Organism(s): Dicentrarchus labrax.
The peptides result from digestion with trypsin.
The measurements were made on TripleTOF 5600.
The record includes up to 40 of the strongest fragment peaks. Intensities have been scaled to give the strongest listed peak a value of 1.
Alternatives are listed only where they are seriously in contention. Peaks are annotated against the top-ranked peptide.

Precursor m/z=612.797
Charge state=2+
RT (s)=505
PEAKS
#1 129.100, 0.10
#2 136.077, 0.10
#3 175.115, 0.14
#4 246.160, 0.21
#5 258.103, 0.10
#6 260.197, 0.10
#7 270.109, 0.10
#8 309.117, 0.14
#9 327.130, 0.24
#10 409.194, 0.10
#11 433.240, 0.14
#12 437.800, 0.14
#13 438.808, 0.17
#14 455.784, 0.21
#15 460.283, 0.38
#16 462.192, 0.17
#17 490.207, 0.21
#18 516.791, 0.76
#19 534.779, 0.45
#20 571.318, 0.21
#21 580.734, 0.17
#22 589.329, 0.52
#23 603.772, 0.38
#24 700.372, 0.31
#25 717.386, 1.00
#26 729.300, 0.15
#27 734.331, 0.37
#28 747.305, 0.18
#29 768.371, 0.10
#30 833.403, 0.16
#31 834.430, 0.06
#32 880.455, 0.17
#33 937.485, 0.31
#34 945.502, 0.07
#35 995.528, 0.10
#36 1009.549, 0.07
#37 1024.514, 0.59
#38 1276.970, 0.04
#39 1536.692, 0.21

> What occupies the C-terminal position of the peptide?
Arginine, written R.

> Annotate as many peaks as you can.
y6 at 717.386; y9 at 1024.514; y5 at 589.329; y4 at 460.283; y6-17 at 700.372; y8 at 937.485; b4-18 at 327.130; y2 at 246.160; y5-18 at 571.318; b7-18 at 747.305; y7 at 880.455; imm(Y) at 136.077; b3-18 at 270.109

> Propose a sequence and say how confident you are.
{"EASGYQETIAR": "confident"}